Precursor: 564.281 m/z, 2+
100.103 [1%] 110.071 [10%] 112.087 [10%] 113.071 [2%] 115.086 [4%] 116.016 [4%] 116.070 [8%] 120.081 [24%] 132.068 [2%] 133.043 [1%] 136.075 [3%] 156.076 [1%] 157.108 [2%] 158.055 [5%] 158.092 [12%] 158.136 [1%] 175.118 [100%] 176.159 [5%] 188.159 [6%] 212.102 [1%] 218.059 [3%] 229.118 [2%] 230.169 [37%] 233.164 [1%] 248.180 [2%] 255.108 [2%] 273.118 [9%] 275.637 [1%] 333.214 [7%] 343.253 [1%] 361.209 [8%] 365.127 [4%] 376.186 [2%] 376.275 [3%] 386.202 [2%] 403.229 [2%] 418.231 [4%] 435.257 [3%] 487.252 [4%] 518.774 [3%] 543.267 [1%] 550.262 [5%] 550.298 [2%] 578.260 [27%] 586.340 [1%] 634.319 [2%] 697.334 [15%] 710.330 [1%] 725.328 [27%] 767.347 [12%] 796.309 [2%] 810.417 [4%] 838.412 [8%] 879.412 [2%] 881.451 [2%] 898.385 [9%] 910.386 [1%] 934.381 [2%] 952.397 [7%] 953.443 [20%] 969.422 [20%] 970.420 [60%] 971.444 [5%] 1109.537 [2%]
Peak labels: {"imm. R-NH3": 112.087, "imm. F": 120.081, "imm. C(cam)": 133.043, "y1-H2O": 157.108, "y1-NH3": 158.092, "y1": 175.118, "internal GC(+57.02)": 218.059, "internal LD": 229.118, "whole tag": 230.169, "y2-NH3": 273.118, "a1": 333.214, "b1": 361.209, "internal GC(+57.02)F": 365.127, "internal FLD": 376.186, "y3-NH3": 386.202, "y3": 403.229, "b2": 418.231, "a3": 550.262, "y4": 550.298, "b3": 578.260, "a4": 697.334, "y5": 710.330, "b4": 725.328, "y6": 767.347, "a5": 810.417, "b5": 838.412, "b6": 953.443}
Proposed peptide: (+229.16)-MGC(+57.02)FLDR (confidence 99%)
PTMs: a TMT 6/10/11-plex tag on the N-terminus and carbamidomethylation on C3; Backbone bonds with an ion: 6 of 6; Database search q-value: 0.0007; Residues whose order the peaks leave open: none

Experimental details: Sampled organism(s): Nematostella vectensis. Sample conditions: material: decellularized mesoglea (extracellular matrix). Protein cleavage by trypsin. Instrument | Q Exactive.